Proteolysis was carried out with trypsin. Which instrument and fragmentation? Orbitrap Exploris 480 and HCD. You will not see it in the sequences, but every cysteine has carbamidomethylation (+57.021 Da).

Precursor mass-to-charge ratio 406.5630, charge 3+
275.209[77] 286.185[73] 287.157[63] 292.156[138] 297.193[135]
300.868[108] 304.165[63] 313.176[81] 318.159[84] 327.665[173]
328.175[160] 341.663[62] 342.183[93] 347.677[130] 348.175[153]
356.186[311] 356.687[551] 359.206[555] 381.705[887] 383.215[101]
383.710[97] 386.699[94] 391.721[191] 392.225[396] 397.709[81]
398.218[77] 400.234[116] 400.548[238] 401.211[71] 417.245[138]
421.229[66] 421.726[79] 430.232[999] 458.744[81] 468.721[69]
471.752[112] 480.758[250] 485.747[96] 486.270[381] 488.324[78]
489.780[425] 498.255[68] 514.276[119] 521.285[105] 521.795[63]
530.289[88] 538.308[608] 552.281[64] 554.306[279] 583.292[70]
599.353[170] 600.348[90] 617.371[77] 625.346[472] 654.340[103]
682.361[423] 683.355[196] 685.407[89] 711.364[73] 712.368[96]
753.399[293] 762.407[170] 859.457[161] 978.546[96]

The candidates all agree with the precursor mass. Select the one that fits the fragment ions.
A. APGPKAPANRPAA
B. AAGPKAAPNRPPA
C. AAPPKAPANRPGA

Answer: C (AAPPKAPANRPGA). b and y ions that find a matching peak: 0 for A, 2 for B and 7 for C.

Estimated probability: 0.99
Fragment ions: y11 3+ 359.206; y4 400.234; b9-NH3 2+ 401.211; y10 2+ 489.780; y5 514.276; y11 2+ 538.308; y7 682.361; y8 753.399; y10 978.546